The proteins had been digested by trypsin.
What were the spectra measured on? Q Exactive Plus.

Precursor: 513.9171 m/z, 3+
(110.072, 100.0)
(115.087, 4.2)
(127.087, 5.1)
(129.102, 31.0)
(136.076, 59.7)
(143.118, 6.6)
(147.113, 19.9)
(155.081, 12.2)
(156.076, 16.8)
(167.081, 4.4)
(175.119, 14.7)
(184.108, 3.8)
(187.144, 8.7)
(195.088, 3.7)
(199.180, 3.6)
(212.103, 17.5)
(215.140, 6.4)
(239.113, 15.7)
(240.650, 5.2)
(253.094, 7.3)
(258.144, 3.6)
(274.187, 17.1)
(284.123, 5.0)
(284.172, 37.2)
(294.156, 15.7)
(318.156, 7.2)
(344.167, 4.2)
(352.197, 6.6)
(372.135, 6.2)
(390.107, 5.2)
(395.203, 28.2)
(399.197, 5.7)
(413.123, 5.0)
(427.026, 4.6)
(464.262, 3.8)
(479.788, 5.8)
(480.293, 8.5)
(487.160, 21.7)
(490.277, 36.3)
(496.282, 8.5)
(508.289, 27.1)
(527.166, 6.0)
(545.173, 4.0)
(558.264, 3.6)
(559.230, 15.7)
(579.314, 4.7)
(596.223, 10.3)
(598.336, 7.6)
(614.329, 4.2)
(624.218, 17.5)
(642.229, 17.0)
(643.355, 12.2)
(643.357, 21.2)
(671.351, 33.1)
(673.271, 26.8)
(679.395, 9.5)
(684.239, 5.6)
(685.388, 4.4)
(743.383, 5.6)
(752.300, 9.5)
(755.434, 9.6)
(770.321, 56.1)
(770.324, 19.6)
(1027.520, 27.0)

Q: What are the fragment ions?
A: 147.113 y1; 284.172 y2; 399.197 y3; 559.230 y4; 673.271 y5; 770.324 y6; 294.156 b3; 395.203 b4; 508.289 b5; 671.351 b6; 490.277 b5-H2O; 129.102 a2; 480.293 a5; 643.355 a6; 184.108 int(PN-CO); 187.144 int(TL-CO); 212.103 int(PN); 215.140 int(TL); 239.113 int(HT); 253.094 int(DH); 352.197 int(HTL); 372.135 int(PNC(cam)); 390.107 int(NC(cam)D); 413.123 int(C(cam)DH); 487.160 int(PNC(cam)D); 527.166 int(NC(cam)DH); 624.218 int(PNC(cam)DH); 110.072 Imm-H; 136.076 Imm-Y

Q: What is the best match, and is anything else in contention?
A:
1. GVHTLYVPNC(cam)DHK, almost certain